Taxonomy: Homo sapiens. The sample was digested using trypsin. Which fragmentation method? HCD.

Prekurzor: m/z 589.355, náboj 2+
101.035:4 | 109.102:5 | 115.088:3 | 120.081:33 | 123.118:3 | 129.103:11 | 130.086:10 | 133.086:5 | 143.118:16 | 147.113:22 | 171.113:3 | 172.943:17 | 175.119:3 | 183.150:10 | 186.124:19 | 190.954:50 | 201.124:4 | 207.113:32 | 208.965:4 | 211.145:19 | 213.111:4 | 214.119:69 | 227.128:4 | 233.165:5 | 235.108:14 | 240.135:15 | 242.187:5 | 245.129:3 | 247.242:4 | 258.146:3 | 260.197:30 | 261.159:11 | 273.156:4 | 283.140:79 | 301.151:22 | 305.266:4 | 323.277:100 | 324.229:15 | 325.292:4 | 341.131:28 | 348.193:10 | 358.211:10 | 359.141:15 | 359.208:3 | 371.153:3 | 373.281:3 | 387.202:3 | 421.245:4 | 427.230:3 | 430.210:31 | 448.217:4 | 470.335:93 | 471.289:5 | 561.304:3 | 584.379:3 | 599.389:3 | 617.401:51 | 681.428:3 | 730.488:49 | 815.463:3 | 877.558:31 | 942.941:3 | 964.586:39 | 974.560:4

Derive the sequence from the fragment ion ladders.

The precursor appears at m/z 589.355 with charge 2+; its neutral mass is 1176.695 Da.

y ladder (C-terminus first), start = water + proton (19.018):
y1 147.113: +128.095 = K
y2 260.197: +113.084 = L/I
y3 373.281: +113.084 = L/I
y4 470.335: +97.054 = P
y5 617.401: +147.066 = F
y6 730.488: +113.087 = L/I
y7 877.558: +147.070 = F
y8 964.586: +87.028 = S
Gap from the last y ion to MH+: 213.12 = perhaps G + R, or N + V (order unknown)

The b-ion series, read from the N-terminus, with a start of 1.007 (one proton):
b1 101.035: +100.028 = G with the terminal +43.01
b2 214.119: +113.084 = L/I
b3 301.151: +87.032 = S
b4 448.217: +147.066 = F
b5 561.304: +113.087 = L/I

The spectrum matches [+43.0058]-GLSFLFPLLK, whose calculated mass is 1176.691 Da. Note that the steps do not separate L from I.

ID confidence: secure, 99%
Peak annotations: 101.035 -> b1, 120.081 -> imm F, 129.103 -> y1-H2O, 130.086 -> y1-NH3, 147.113 -> y1, 183.150 -> internal-PL-CO, 186.124 -> a2, 201.124 -> internal-LS, 207.113 -> internal-SF-CO, 211.145 -> internal-PL, 214.119 -> b2, 233.165 -> internal-FL-CO, 235.108 -> internal-SF, 242.187 -> y2-H2O, 245.129 -> internal-FP, 260.197 -> y2, 261.159 -> internal-FL, 273.156 -> a3, 283.140 -> b3-H2O, 301.151 -> b3, 324.229 -> internal-PLL, 348.193 -> internal-LSF, 358.211 -> internal-LFP, 373.281 -> y3, 430.210 -> b4-H2O, 448.217 -> b4, 470.335 -> y4, 561.304 -> b5, 617.401 -> y5, 730.488 -> y6, 877.558 -> y7, 964.586 -> y8